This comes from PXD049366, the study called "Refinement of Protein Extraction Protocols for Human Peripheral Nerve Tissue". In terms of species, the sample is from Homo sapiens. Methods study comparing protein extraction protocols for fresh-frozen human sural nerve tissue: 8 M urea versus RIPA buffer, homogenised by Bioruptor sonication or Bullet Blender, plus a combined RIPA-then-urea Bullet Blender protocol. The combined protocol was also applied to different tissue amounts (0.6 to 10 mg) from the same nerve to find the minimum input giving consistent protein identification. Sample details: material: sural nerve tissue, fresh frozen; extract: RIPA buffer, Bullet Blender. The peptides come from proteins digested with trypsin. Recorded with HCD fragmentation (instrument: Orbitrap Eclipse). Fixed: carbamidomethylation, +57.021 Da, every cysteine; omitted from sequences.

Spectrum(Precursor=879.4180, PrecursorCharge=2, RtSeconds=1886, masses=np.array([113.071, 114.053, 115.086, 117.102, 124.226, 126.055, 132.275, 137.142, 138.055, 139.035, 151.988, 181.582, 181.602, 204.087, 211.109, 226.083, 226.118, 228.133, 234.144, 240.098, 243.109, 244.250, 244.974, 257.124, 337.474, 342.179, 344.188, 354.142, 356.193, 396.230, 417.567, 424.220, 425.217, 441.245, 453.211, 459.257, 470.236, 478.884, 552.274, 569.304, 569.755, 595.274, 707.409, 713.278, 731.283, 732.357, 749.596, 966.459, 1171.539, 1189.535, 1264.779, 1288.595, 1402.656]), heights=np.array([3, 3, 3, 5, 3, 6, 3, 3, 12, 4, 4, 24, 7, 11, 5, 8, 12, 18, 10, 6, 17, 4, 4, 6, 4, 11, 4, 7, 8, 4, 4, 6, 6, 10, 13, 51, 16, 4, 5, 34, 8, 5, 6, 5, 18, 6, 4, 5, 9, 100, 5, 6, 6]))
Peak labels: 1189.535 is y12+ | 459.257 is y4+ | 569.304 is b5+ | 228.133 is b2+ | 243.109 is internal QN | 470.236 is b4+ | 453.211 is b4-NH3+ | 226.118 is internal PQ | 342.179 is internal QNV | 234.144 is y2+ | 441.245 is y4-H2O+ | 1171.539 is y12-H2O+ | 356.193 is b3+ | 257.124 is internal QQ | 1402.656 is y14+ | 732.357 is y7+ | 1288.595 is y13+ | 552.274 is b5-NH3+ | 595.274 is y12++ | 211.109 is b2-NH3+ | 344.188 is y3-H2O+
Top candidate: VQQNVPSGTDTGDPQSK
Probability: 90%
Modifications: none; Calculated mass: 1756.8228 Da; Precursor mass error: -0.8 ppm; Bond coverage: 7 of 16; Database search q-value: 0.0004; Measured neutral mass: 1756.821 Da; Order not fixed by the main ion series: V1-Q2, P6-D10, T11-D13, P14-Q15, S16-K17